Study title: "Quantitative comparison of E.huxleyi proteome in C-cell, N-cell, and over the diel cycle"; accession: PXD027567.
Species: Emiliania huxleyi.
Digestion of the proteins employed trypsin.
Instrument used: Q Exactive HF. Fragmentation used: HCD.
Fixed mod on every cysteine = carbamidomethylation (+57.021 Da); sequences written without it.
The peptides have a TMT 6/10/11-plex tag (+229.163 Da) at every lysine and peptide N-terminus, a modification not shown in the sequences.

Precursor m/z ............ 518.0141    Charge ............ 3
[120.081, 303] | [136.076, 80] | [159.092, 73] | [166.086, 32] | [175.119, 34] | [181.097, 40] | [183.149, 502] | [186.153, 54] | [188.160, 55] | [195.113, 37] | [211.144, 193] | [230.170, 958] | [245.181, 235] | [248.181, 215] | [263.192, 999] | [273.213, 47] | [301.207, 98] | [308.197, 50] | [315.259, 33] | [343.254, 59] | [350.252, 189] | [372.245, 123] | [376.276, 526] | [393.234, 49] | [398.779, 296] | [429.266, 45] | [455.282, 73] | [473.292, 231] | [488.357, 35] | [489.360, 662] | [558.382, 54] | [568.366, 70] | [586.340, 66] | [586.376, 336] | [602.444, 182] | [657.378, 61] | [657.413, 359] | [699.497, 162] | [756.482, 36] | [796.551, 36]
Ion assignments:
| m/z | ion |
|---|---|
| 376.276 | y1 |
| 489.360 | y2 |
| 245.181 | y2^2 |
| 602.444 | y3 |
| 699.497 | y4 |
| 350.252 | y4^2 |
| 796.551 | y5 |
| 398.779 | y5^2 |
| 301.207 | b1 |
| 372.245 | b2 |
| 473.292 | b3 |
| 586.376 | b4 |
| 657.413 | b5 |
| 756.482 | b6 |
| 455.282 | b3-H2O |
| 568.366 | b4-H2O |
| 273.213 | a1 |
| 558.382 | a4 |
| 183.149 | internal-PI-CO |
| 195.113 | internal-PP |
| 211.144 | internal-PI |
| 308.197 | internal-PPI |
| 230.170 | intact tag |
Putative peptide: AATLAVPPILK (99%)
Matched intensity: 71% | Species: Emiliania huxleyi | Residues whose order the peaks leave open: none